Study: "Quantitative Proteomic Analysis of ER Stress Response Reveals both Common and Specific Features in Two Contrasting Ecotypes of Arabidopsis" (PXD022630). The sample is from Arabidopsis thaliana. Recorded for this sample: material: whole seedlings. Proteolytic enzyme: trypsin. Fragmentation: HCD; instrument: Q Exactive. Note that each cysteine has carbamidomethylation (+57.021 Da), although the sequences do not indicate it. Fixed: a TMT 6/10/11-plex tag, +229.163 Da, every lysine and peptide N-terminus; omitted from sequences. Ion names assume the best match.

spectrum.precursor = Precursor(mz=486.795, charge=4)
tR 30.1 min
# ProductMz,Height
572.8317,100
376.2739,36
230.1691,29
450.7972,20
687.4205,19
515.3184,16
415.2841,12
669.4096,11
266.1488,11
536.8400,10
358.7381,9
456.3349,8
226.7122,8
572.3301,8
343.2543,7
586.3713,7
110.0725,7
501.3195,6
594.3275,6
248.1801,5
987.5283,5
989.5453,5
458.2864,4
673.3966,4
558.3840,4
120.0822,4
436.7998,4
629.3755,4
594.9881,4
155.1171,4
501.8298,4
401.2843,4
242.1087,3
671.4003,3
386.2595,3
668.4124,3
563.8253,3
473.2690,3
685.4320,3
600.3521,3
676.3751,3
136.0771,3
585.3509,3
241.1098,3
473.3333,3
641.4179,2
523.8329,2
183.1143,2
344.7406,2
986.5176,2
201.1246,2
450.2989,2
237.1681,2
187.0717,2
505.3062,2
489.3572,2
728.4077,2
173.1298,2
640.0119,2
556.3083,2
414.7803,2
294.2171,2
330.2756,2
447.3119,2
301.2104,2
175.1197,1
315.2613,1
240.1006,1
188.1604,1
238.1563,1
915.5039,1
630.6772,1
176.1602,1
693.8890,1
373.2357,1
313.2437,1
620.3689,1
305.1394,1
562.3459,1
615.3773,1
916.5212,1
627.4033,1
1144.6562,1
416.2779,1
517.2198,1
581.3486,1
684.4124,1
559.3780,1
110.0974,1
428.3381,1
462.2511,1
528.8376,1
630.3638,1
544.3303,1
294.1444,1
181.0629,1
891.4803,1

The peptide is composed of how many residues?
Residue count: 11.

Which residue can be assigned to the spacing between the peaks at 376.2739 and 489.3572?
The gap amounts to 113.0833; the matching residue is leucine or isoleucine (L/I) at residue mass 113.0841.

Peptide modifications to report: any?
Yes, modified as follows: dehydration on S9.

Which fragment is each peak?
y1 +K 376.2739, y2 +L 489.3572, y3 +S[Dehydrated] 558.3840, y4 +E 687.4205, b1²⁺ +K 294.2171, b2²⁺ +E 358.7381, b3²⁺ +L 415.2841, b4²⁺ +A 450.7972, b5²⁺ +E 515.3184, b6 +D 1144.6562, b6²⁺ 572.8317, b7²⁺ +I 629.3755, b8²⁺ +E 693.8890, b9²⁺ +S[Dehydrated] 728.4077, y4-H2O 669.4096, b6-H2O²⁺ 563.8253, b7-H2O²⁺ 620.3689, internal-S[Dehydrated]L-CO 155.1171, internal-S[Dehydrated]L 183.1143, cleaved tag 230.1691, y3 13C 559.3780

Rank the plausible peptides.
KELAEDIES[Dehydrated]LK
Est. probability: 85%
Other candidates: anything else, 15%

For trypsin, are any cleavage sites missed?
1, on the C-terminal side of K1.

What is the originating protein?
Protein CURVATURE THYLAKOID 1A, chloroplastic (CURT1A, O04616), residues 147 to 157; it is shared, with other genes numbering 1.

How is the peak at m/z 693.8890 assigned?
The signal at m/z 693.8890 is annotated b8²⁺: the first 8 residues (KELAEDIE), charge 2+.